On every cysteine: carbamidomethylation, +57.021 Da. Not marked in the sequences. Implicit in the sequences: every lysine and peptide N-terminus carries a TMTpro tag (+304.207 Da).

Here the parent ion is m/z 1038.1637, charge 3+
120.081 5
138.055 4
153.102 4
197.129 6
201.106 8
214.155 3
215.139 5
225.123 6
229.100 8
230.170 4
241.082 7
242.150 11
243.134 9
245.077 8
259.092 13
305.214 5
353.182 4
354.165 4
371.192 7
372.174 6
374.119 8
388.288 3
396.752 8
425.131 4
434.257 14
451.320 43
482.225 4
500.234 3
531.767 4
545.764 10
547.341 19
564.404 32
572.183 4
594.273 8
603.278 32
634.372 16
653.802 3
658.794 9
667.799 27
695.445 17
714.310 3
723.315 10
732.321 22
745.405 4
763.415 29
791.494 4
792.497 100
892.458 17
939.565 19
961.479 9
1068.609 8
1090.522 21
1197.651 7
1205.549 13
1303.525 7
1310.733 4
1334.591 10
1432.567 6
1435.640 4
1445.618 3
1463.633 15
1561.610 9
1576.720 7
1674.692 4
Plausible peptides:
1. ELSEES[Phospho]EDEELQLEEFPMLK, probability 0.99
Mods: phosphorylation on S6
Monoisotopic mass: 3111.4744 Da
Explained intensity: 76%
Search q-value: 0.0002
Source protein: DnaJ homolog subfamily C member 2 (DNAJC2, Q99543)
Organism: Homo sapiens
Neutral mass: 3111.469 Da
Residues whose order the peaks leave open: S6-D8
Fragment annotation: F immonium 120.081, internal PM-CO 201.106, internal LQ-CO 214.155, internal EL-CO 215.139, internal EL-H2O 225.123, internal PM 229.100, internal EE-H2O 241.082, internal LQ 242.150, internal EL 243.134, internal ED 245.077, internal EE 259.092, whole tag 305.214, internal ELQ-H2O 353.182, internal EEL-H2O 354.165, internal ELQ 371.192, internal EEL 372.174, internal EDE 374.119, y4++ 396.752, b1+ 434.257, y1+ 451.320, internal EELQ 500.234, b2+ 547.341, y2+ 564.404, b3+ 634.372, y3+ 695.445, b4-H2O+ 745.405, b4+ 763.415, y4+ 792.497, b5+ 892.458, y5+ 939.565, b6-H3PO4+ 961.479, y6+ 1068.609, b7-H3PO4+ 1090.522, y7+ 1197.651, b8-H3PO4+ 1205.549, b8+ 1303.525, y8+ 1310.733, b9-H3PO4+ 1334.591, b9+ 1432.567, b10-H3PO4+ 1463.633, b10+ 1561.610, b11-H3PO4+ 1576.720, b11+ 1674.692

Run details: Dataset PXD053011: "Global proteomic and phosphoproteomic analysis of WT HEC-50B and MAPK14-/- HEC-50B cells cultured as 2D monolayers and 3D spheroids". Sample from Homo sapiens. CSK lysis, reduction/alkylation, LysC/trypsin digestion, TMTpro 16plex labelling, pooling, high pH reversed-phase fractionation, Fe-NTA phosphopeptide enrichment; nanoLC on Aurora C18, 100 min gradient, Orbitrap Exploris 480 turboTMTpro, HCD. Conditions of this sample: strain: HEC-50B; material: cells; time: 12 days culture; extract: phosphopeptides (Fe-NTA enrichment); mixed conditions: wild type and MAPK14 knockout, 2D monolayer and 3D spheroid; fraction: 1. Proteolysis: trypsin. These are HCD spectra acquired on Orbitrap Exploris 480.